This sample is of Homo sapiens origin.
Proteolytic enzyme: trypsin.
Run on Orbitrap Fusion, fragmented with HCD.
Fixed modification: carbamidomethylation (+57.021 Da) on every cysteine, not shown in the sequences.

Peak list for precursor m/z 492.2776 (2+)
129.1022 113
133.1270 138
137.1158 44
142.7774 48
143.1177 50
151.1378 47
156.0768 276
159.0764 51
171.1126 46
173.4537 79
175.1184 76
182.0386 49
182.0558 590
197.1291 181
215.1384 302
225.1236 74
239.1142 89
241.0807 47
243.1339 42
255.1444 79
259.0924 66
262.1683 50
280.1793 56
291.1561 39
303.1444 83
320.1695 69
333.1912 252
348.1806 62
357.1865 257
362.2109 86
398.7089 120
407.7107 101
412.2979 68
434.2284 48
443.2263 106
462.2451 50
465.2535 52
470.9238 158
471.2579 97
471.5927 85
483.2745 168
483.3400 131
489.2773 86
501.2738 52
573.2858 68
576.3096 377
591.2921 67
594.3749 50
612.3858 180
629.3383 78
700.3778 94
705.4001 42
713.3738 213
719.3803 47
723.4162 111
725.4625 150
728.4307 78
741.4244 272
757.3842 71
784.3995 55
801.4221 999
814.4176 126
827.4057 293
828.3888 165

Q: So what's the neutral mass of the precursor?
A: 982.541 Da, which is the difference m/z − 1.00728 multiplied by 2.

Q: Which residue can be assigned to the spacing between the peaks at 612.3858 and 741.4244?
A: The gap equals 129.0386 and corresponds to glutamate (E), which has a residue mass of 129.0426.

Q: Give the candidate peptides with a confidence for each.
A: ELEEAK[+4.0251]EK[+4.0251]
Reliability: 99%
Not ruled out: none close

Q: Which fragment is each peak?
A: 151.1378 is y1 | 280.1793 is y2 | 412.2979 is y3 | 483.3400 is y4 | 612.3858 is y5 | 741.4244 is y6 | 243.1339 is b2 | 133.1270 is y1-H2O | 262.1683 is y2-H2O | 594.3749 is y5-H2O | 723.4162 is y6-H2O | 362.2109 is y6-H2O²⁺ | 225.1236 is b2-H2O | 215.1384 is a2 | 483.2745 is prec-H2O²⁺

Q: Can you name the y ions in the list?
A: y1, y2, y3, y4, y5 and y6.

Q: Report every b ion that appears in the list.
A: b2.